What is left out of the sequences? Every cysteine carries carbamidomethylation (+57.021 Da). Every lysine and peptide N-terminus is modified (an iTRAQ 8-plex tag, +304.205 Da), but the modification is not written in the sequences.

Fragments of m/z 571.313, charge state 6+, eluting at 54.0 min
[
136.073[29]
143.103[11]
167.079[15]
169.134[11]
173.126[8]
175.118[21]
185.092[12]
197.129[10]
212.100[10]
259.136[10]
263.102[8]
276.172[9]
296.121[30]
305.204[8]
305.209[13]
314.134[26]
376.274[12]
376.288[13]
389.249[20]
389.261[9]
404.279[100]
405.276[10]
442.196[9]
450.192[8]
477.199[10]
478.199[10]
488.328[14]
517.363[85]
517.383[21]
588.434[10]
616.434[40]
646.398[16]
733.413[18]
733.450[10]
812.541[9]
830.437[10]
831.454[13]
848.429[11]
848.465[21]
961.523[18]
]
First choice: VLVPVPSEYLAFDPNTGSGTIIDSGTVITR (90%)
PTMs: only the fixed ones; Elemental formula: C147[13C]7H248N37[15N]O49; Matched intensity: 78%; Bonds covered: 12 of 29; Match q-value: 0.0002; Measured neutral mass: 3421.834 Da; Order not fixed by the main ion series: P4-V5, P6-I21, G25-T26
Annotated peaks:
136.073	Y immonium
167.079	internal PS-H2O
169.134	internal VP-CO
175.118	y1+
185.092	internal PS
197.129	internal VP
212.100	internal PN
259.136	y2-NH3+
263.102	internal FD
276.172	y2+
296.121	internal PSE-H2O
305.209	whole tag
314.134	internal PSE
376.288	a1+
389.249	y3+
404.279	b1+
488.328	y4+
517.363	b2+
588.434	a3+
616.434	b3+
646.398	y6+
733.413	y7+
812.541	b5+
830.437	y8-H2O+
848.429	y8+
961.523	y9+

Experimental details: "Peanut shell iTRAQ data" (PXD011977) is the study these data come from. The origin of the sample is Arachis hypogaea. Sample conditions: run type: fraction series; material: shell; extract: high-pH reversed-phase peptide fraction; itraq channels: mixed treatment conditions. The digest was prepared with trypsin. The mass spectrometer was TripleTOF 5600.